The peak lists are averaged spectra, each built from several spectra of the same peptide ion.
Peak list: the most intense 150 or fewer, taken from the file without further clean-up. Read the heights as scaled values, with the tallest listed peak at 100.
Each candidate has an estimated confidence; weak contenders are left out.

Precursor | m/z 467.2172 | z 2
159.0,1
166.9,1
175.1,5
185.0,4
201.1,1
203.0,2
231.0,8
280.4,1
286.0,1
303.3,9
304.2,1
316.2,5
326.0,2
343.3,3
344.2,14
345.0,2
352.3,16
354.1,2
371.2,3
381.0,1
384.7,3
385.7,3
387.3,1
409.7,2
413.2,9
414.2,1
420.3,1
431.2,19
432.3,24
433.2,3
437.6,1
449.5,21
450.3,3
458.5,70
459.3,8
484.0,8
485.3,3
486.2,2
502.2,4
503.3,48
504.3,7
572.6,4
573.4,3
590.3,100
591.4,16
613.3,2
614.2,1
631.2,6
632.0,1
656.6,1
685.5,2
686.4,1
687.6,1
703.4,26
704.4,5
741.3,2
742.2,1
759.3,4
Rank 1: DDLSAEQR (0.99)
Calculated mass: 932.4199 Da | Share of listed intensity explained: 83% | From protein: Lipopolysaccharide export system ATP-binding protein LptB (lptB, P0A9V1) | Protein positions: 107-114 | Residues whose order the peaks leave open: none
Interpreted peaks: y1 (175.1), a2 (203.0), b2 (231.0), y2 (303.3), a3 (316.2), b3 (344.2), y6++ (352.3), y7++ (409.7), b4-H2O (413.2), b4 (431.2), y3 (432.3), y3 isotope (433.2), p-H2O++ (458.5), y4-H2O (485.3), b5 (502.2), y4 (503.3), y4 isotope (504.3), y5 (590.3), y5 isotope (591.4), b6-H2O (613.3), b6-H2O isotope (614.2), b6 (631.2), y6 (703.4), y6 isotope (704.4), b7-H2O (741.3), b7-H2O isotope (742.2), b7 (759.3)

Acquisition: Source species: Escherichia coli. The data were collected using CID fragmentation. The fragment scans are low resolution (about ±0.5 m/z).